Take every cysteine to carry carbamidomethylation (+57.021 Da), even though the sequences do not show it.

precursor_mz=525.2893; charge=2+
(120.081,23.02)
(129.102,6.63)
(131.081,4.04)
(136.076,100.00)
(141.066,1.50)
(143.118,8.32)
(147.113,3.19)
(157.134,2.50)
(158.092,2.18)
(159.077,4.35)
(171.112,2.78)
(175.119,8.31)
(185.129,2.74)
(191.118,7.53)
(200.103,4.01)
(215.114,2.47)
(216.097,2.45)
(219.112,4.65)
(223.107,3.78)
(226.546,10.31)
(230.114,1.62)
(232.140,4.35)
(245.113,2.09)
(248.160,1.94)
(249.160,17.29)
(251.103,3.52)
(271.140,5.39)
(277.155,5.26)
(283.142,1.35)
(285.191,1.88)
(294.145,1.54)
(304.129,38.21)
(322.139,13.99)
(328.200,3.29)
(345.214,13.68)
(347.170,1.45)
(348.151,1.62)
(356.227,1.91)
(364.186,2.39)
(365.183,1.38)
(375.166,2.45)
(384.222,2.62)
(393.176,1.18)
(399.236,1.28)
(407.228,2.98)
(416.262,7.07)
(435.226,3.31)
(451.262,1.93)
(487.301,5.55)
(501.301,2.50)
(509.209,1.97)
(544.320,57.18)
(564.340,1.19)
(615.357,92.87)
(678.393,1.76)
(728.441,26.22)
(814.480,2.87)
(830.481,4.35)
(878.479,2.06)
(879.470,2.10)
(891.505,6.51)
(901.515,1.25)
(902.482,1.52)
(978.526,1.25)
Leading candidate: ASYIAGAAIGR (confidence 99%)
PTMs: none; Formula: C46H76N14O14; Error: -2.4 ppm; Bond coverage: 8 of 10; Protein match: Uncharacterized protein (Ferpe_1340, H9UD24); Protein's organism: Fervidobacterium pennivorans; Precursor neutral mass: 1048.564 Da; Order not shown by the fragments: A1-S2, A8-I9
Identified fragments: y1+ at 175.119, y2+ at 232.140, y4+ at 416.262, y5+ at 487.301, y6+ at 544.320, y7+ at 615.357, y8+ at 728.441, y9+ at 891.505, b2+ at 159.077, b3+ at 322.139, b4+ at 435.226, y1-NH3+ at 158.092, y2-NH3+ at 215.114, y3-NH3+ at 328.200, y4-NH3+ at 399.236, b2-H2O+ at 141.066, b3-H2O+ at 304.129, a2+ at 131.081, a3+ at 294.145, a4+ at 407.228, int(IG-CO) at 143.118, int(IA-CO) at 157.134, int(IG) at 171.112, int(IA) at 185.129, int(AGA) at 200.103, int(SY-CO) at 223.107, int(YI-CO) at 249.160, int(SY) at 251.103, int(AGAA) at 271.140, int(YI) at 277.155, int(SYI) at 364.186, Imm-Y at 136.076

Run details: The biological material was derived from Fervidobacterium pennivorans DSM 9078. Recorded for this sample: strain: DSM 9078; genome: CP003260. Protease for the digest: trypsin. The data come from Orbitrap Exploris 480.